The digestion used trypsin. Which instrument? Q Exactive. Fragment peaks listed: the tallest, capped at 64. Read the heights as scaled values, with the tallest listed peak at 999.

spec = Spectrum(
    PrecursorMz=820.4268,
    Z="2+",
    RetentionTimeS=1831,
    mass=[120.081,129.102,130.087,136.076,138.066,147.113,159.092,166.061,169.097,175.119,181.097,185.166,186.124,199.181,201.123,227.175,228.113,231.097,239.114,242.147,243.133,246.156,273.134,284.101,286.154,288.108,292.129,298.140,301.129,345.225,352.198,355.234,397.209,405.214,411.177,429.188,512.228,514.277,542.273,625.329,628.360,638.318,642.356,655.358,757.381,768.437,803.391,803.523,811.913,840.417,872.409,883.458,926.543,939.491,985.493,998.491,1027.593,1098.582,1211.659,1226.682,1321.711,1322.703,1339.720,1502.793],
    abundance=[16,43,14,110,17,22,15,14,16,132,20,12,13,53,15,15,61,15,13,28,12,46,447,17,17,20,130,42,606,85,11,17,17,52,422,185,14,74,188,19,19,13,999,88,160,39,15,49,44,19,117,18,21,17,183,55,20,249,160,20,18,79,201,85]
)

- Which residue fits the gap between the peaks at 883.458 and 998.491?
  Peak-to-peak difference 115.033; matches aspartate (D), residue mass 115.027.

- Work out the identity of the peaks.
  175.119 (y(1) +R), 246.156 (y(2) +A), 345.225 (y(3) +V), 642.356 (y(6) +PAE), 757.381 (y(7) +D), 872.409 (y(8) +D), 985.493 (y(9) +I), 1098.582 (y(10) +I), 1211.659 (y(11) +I), 1339.720 (y(12) +Q), 1502.793 (y(13) +Y), 301.129 (b(2) +HY), 429.188 (b(3) +Q), 542.273 (b(4) +I), 655.358 (b(5) +I), 768.437 (b(6) +I), 883.458 (b(7) +D), 998.491 (b(8) +D), 625.329 (y(6)-NH3), 1321.711 (y(12)-H2O), 1322.703 (y(12)-NH3), 411.177 (b(3)-H2O), 273.134 (a(2)), 514.277 (a(4)), 811.913 (parent-NH3^2+), 169.097 (internal PA), 199.181 (internal II-CO), 227.175 (internal II), 242.147 (internal QI), 292.129 (internal YQ), 298.140 (internal PAE), 355.234 (internal QII), 397.209 (internal PAEV), 405.214 (internal YQI), 136.076 (imm. Y)

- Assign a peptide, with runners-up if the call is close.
  HYQIIIDDPAEVAR
Conf.: almost certain

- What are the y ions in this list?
  y1, y2, y3, y6, y7, y8, y9, y10, y11, y12 and y13.

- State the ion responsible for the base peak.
  The annotation at m/z 642.356 is y(6), which stands for the last 6 residues (PAEVAR), charge 1+.